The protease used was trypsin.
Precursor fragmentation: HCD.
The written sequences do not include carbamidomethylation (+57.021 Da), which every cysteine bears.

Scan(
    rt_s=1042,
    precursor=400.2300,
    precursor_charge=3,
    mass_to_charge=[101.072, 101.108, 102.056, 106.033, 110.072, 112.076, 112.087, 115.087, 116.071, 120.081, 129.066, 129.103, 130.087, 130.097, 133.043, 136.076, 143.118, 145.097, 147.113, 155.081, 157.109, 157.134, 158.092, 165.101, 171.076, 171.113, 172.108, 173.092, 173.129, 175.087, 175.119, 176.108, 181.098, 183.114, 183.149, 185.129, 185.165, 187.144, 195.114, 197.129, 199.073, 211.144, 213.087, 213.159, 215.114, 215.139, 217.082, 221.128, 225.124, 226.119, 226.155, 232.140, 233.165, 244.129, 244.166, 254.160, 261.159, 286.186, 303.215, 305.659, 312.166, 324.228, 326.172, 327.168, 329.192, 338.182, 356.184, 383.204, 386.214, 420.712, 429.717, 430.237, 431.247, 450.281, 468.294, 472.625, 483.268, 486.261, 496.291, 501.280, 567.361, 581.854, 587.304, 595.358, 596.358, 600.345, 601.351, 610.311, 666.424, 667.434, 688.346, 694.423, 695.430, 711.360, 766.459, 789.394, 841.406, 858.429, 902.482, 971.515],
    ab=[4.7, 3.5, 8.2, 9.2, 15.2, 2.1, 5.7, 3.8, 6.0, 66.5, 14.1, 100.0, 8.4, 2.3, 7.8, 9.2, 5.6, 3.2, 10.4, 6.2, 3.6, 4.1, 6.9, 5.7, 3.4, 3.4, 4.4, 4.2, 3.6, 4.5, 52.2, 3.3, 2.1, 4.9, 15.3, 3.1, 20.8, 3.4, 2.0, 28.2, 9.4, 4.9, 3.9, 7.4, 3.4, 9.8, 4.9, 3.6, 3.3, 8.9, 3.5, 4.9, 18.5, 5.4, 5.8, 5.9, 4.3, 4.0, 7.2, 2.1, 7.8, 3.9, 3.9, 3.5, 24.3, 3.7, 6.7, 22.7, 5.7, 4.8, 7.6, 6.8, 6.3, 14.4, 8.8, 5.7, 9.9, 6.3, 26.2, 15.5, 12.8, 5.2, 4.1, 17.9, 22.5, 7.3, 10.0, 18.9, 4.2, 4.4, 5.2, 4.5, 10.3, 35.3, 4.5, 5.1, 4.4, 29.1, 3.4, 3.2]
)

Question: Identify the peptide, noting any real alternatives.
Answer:
* KVLFTCFKR 99%

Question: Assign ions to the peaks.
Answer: y1 at 175.119, y2 at 303.215, y3 at 450.281, y4 at 610.311, y4 2+ at 305.659, y5 at 711.360, y5 2+ at 356.184, y6 at 858.429, y6 2+ at 429.717, y7 at 971.515, y7 2+ at 486.261, y1-H2O at 157.109, y1-NH3 at 158.092, y2-NH3 at 286.186, y6-NH3 at 841.406, y6-H2O 2+ at 420.712, b2-NH3 at 211.144, b3-NH3 at 324.228, a1 at 101.108, R-NH3 immonium at 112.087, F immonium at 120.081, C(cam) immonium at 133.043

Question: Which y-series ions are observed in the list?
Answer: y1, y2, y3, y4, y5, y6 and y7.